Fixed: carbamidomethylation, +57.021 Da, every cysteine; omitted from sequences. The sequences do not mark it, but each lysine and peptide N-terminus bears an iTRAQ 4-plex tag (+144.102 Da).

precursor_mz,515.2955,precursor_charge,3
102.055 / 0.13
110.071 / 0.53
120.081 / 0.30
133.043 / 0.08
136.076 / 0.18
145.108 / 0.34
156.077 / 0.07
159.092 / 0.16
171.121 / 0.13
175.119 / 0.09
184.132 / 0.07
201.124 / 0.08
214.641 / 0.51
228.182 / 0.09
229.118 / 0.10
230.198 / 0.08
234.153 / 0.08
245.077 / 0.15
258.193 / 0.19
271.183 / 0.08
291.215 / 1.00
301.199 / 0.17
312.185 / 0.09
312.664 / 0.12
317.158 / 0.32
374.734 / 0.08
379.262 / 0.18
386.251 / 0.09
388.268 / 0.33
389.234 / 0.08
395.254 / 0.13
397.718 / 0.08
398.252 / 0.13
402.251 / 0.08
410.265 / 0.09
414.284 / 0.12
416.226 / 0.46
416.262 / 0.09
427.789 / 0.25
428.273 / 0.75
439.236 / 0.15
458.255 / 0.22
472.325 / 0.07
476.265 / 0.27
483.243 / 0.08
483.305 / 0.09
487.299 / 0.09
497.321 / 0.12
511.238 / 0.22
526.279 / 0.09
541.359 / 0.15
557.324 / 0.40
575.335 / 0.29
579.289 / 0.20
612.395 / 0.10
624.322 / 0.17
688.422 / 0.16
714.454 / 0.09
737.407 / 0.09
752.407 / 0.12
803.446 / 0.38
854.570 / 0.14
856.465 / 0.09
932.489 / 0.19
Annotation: 102.055 (immonium E), 110.071 (immonium H), 145.108 (intact tag), 201.124 (int LD-28), 214.641 (y2^2), 229.118 (int LD), 230.198 (a1), 245.077 (int DE), 258.193 (b1), 271.183 (y3^2), 291.215 (y1), 389.234 (b2), 410.265 (y2-18), 428.273 (y2), 458.255 (b3-18), 476.265 (b3), 541.359 (y3), 557.324 (b4-18), 575.335 (b4), 612.395 (y4), 688.422 (b5), 803.446 (b6), 856.465 (y6), 932.489 (b7)
Sequences that fit:
1. IMSVLDEAIHK [99%]
Modifications: only the fixed ones | Molecular formula: C63[13C]6H118N16[15N]2O19S | Calculated mass: 1542.8683 Da | Error: -2.4 ppm | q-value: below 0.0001 | Species: Mus musculus | Order not shown by the fragments: none

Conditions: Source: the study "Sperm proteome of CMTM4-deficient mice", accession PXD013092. The material is from Mus musculus. Recorded for this sample: material: sperm; itraq mix: Cmtm4 knockout and wild type. The sample was digested using trypsin. MS/MS acquired on Q Exactive.